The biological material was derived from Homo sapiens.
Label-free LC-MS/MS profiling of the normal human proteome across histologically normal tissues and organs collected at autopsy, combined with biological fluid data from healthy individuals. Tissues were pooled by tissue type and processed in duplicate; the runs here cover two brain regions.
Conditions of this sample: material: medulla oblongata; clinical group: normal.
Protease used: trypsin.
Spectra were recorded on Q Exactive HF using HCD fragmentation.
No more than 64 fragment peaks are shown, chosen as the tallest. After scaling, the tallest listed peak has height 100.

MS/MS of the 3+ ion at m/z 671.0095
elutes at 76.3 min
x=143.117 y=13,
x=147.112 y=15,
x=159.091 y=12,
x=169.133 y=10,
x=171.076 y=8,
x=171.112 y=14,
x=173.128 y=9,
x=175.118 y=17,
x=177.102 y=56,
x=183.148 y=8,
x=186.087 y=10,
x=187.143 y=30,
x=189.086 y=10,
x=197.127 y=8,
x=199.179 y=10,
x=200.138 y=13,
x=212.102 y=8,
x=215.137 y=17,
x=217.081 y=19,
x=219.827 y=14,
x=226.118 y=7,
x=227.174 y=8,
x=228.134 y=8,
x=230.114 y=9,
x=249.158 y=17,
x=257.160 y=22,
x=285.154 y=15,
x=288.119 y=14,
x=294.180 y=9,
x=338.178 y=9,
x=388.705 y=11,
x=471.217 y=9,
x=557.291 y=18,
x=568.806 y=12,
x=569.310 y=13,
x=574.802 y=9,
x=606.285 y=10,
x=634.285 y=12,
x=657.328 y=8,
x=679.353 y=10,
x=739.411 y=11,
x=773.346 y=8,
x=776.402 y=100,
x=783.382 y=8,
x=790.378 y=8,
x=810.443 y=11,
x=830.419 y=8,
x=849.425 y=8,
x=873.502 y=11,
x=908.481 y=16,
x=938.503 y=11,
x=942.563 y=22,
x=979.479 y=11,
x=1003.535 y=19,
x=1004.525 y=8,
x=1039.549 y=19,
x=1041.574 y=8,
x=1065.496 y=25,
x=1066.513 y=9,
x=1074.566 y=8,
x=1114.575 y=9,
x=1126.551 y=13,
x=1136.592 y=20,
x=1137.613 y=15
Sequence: [Carbamidomethyl]-NLEGYVGFANLPNQVYR (tentative)
Precursor neutral mass: 2010.007 Da
Annotated peaks: [(175.12, "y(1)"), (338.18, "y(2)"), (679.35, "y(5)"), (776.40, "y(6)"), (388.71, "y(6)²⁺"), (1003.54, "y(8)"), (1074.57, "y(9)"), (285.15, "b(2)"), (471.22, "b(4)"), (634.29, "b(5)"), (790.38, "b(7)"), (773.35, "b(7)-NH3"), (257.16, "a(2)"), (606.29, "a(5)")]